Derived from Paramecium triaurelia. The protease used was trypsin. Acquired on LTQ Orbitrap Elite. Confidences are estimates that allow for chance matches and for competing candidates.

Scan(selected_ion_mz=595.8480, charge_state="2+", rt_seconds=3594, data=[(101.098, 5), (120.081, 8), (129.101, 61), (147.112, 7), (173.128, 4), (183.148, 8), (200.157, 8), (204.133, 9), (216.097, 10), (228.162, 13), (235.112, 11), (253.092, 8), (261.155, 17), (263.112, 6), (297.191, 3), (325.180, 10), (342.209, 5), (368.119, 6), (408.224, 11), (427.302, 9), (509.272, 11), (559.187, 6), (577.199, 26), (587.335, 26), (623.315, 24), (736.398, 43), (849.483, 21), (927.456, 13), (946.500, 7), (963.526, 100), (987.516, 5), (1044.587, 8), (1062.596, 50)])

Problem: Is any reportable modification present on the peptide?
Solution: No modifications to list.

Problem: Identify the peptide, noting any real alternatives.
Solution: KVNILNTFGGK (prob. 0.99)

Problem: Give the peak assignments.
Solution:
  963.526 y9
  129.101 y1-H2O
  1062.596 y10
  736.398 y7
  587.335 p-NH3++
  623.315 y6
  849.483 y8
  261.155 y3
  509.272 y5
  408.224 y4
  216.097 int NT
  204.133 y2
  1044.587 b10
  120.081 Imm-F
  946.500 y9-NH3
  147.112 y1